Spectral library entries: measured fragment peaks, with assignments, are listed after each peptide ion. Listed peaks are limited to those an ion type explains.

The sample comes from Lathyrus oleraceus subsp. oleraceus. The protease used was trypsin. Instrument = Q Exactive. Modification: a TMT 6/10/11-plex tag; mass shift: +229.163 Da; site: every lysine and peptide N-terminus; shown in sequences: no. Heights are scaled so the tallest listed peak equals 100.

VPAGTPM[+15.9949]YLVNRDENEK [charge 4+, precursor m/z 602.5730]
pk 136.076 21 (imm. Y)
pk 141.102 3 (internal PA-CO)
pk 169.097 5 (internal PA)
pk 226.119 4 (internal PAG)
pk 230.170 76 (tag ion)
pk 245.095 13 (internal PM[+15.9949])
pk 249.159 7 (internal YL-CO)
pk 277.155 6 (internal YL)
pk 301.244 39 (a(1))
pk 329.238 100 (b(1))
pk 376.275 19 (y(1))
pk 408.159 3 (internal PM[+15.9949]Y)
pk 426.291 15 (b(2))
pk 469.334 11 (a(3))
pk 487.306 3 (y(2)-H2O)
pk 497.329 44 (b(3))
pk 505.319 10 (y(2))
pk 526.354 3 (a(4))
pk 554.350 47 (b(4))
pk 619.361 12 (y(3))
pk 627.402 12 (a(5))
pk 637.387 17 (b(5)-H2O)
pk 655.397 18 (b(5))
pk 730.393 4 (y(4)-H2O)
pk 734.436 33 (b(6)-H2O)
pk 748.404 10 (y(4))
pk 846.404 2 (y(5)-NH3)
pk 863.430 14 (y(5))
pk 881.474 16 (b(7)-H2O)
pk 1002.502 5 (y(6)-NH3)
pk 1019.530 3 (y(6))
pk 1116.553 10 (y(7)-NH3)
pk 1133.575 18 (y(7))
pk 1215.613 7 (y(8)-NH3)
pk 1232.643 56 (y(8))
pk 1328.700 3 (y(9)-NH3)
pk 1345.726 57 (y(9))
pk 1491.770 7 (y(10)-NH3)
pk 1508.790 88 (y(10))
pk 1591.827 61 (y(11)-CH4SO)
pk 1655.819 5 (y(11))
pk 1688.871 11 (y(12)-CH4SO)
Assignment confidence: secure

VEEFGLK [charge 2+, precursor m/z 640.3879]
pk 120.081 5 (imm. F)
pk 230.170 100 (tag ion)
pk 301.244 22 (a(1))
pk 329.239 20 (b(1))
pk 376.275 30 (y(1))
pk 430.286 8 (a(2))
pk 458.281 22 (b(2))
pk 489.360 6 (y(2))
pk 546.381 16 (y(3))
pk 559.329 11 (a(3))
pk 587.324 29 (b(3))
pk 693.450 15 (y(4))
pk 706.399 7 (a(4))
pk 734.393 11 (b(4))
pk 791.414 21 (b(5))
pk 804.478 2 (y(5)-H2O)
pk 822.491 6 (y(5))
pk 876.505 7 (a(6))
pk 904.501 8 (b(6))
pk 933.522 2 (y(6)-H2O)
pk 951.533 13 (y(6))
pk 1279.765 51 (precursor)
Assignment confidence: secure